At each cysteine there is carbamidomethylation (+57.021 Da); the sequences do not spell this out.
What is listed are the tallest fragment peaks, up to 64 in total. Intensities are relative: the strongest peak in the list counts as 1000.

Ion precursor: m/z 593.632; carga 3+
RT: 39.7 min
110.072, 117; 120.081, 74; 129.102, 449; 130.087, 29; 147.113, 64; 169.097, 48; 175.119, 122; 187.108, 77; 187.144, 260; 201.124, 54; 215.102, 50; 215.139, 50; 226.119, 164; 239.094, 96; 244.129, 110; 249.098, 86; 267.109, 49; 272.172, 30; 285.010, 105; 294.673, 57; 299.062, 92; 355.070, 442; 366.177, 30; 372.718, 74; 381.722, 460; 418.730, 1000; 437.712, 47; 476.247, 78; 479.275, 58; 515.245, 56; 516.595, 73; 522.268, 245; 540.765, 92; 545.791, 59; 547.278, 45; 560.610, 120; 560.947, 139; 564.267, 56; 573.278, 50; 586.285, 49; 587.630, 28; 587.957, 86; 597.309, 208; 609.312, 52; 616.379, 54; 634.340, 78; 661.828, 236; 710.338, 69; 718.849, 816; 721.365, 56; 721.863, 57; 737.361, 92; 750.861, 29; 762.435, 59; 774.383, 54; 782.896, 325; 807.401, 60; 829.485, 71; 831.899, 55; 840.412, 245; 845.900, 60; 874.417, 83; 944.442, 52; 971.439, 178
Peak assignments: 175.119 y1 +R; 609.312 y4 +WFT; 418.730 y6^2 +AR; 476.247 y7^2 +D; 540.765 y8^2 +E; 597.309 y9^2 +I; 661.828 y10^2 +E; 718.849 y11^2 +N; 782.896 y12^2 +K; 522.268 y12^3; 840.412 y13^2 +D; 560.610 y13^3; 215.102 b2 +VD; 586.285 b5 +KNE; 710.338 y11-NH3^2; 774.383 y12-NH3^2; 831.899 y13-NH3^2; 187.108 a2; 587.630 precursor-H2O^3; 587.957 precursor-NH3^3; 244.129 int DK; 120.081 imm(F); 560.947 y13^3 13C
Assignment: VDKNEIEDARWFTR
Conf.: 0.99
Alternatives: none
PTMs: none | Theoretical neutral mass: 1777.8747 Da | Intensity explained: 51% | Backbone bonds with an ion: 10 of 13 | Neutral mass: 1777.874 Da | Stretches of unproven order: A9-R10, W11-T13

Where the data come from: Sample from Homo sapiens. Protease: trypsin. Fragmentation mode: HCD.